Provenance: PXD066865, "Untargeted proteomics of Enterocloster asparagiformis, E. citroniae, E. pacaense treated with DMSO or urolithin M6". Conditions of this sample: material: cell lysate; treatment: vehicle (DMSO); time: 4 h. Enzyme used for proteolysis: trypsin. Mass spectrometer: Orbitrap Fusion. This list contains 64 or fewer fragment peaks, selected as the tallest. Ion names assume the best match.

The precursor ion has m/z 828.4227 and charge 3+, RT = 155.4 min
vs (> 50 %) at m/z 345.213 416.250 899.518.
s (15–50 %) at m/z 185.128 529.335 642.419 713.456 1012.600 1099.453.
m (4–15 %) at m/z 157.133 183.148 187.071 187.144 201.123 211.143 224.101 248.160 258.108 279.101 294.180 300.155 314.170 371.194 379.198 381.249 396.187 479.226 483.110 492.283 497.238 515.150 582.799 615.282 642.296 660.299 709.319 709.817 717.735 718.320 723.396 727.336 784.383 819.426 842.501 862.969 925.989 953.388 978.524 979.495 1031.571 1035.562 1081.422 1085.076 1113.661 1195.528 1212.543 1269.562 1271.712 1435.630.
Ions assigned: {"y2": 248.16, "y3": 345.21, "y4": 416.25, "y5": 529.34, "y6": 642.42, "y7": 713.46, "y8": 842.50, "y9": 899.52, "y10": 1012.60, "y11": 1113.66, "y13": 1271.71, "b2": 187.07, "b3": 300.16, "b9": 1099.45, "b10": 1212.54, "b11": 1269.56, "b4-18": 396.19, "b5-18": 497.24, "b6-18": 660.30, "b8-17": 953.39, "b10-17": 1195.53, "int(AL-28)": 157.13, "int(AL)": 185.13, "int(GEA)": 258.11, "int(EAL)": 314.17, "int(LGEA)": 371.19}
Candidates:
  EGLNTYYEELGTTLGEALIAPTK	very high
Formula: C111H175N25O39 | Precursor error: -0.7 ppm | Bond coverage: 15 of 22 | Organism: [Clostridium] asparagiforme